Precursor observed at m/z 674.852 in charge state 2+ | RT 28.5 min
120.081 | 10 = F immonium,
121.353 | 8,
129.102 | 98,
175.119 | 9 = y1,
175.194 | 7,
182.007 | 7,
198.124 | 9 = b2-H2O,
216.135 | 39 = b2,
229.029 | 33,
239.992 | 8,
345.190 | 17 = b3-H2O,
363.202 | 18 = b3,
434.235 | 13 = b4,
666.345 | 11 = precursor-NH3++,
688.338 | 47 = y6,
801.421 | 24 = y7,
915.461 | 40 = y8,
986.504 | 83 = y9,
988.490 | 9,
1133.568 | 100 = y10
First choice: SKFANLNEQAAR
How sure: 99%
Not ruled out: none
PTMs: none
Calculated mass: 1347.6895 Da
Intensity explained: 71%
Bond coverage: 6 of 11
Residues whose order the peaks leave open: S1-K2, N7-A11

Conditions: The analysed material came from Homo sapiens. Digestion enzyme: trypsin. Tandem mass spectra were obtained on Orbitrap Eclipse by means of HCD fragmentation.